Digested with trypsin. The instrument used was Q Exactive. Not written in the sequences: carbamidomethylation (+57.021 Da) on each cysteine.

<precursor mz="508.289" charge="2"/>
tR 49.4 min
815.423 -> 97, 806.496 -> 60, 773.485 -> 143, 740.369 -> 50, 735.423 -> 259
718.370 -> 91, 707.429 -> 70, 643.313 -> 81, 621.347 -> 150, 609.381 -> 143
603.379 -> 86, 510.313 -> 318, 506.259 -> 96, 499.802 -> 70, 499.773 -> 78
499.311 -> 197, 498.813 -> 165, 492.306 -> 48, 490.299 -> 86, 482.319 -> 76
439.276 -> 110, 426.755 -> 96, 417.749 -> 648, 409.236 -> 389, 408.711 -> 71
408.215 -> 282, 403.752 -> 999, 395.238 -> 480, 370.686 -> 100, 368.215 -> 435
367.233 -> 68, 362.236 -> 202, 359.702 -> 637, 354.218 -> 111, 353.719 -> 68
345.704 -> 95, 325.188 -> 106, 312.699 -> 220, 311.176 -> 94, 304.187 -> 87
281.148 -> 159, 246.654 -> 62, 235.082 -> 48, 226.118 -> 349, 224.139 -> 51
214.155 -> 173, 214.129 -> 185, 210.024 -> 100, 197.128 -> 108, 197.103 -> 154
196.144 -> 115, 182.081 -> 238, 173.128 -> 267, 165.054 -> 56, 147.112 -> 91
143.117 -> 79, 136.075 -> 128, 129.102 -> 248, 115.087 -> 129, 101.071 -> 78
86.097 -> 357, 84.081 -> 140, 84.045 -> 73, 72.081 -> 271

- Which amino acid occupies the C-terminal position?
  Tyrosine (Y)

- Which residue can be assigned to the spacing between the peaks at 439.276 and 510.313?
  Between the peaks lies a gap of 71.037, matching alanine (A), for which the residue mass is 71.037.

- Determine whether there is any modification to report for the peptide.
  Negative.

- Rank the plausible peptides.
  GRPKAPQVY, probability 99%

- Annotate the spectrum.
  182.08 (y1), 281.15 (y2), 506.26 (y4), 214.13 (b2), 439.28 (b4), 510.31 (b5), 304.19 (b6(2+)), 735.42 (b7), 368.22 (b7(2+)), 417.75 (b8(2+)), 197.10 (b2-NH3), 492.31 (b5-H2O), 246.65 (b5-H2O(2+)), 359.70 (b7-NH3(2+)), 409.24 (b8-NH3(2+)), 482.32 (a5), 707.43 (a7), 499.77 (precursor-NH3(2+)), 325.19 (int. PQV), 72.08 (imm(V)), 84.05 (imm(Q-NH3)), 84.08 (imm(K-NH3)), 101.07 (imm(Q)), 136.08 (imm(Y))

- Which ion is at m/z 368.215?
  That's b7(2+) at m/z 368.215, in other words the first 7 residues (GRPKAPQ), charge 2+.

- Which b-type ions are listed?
  b2, b4, b5, b6, b7 and b8.

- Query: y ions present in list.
  y1, y2 and y4.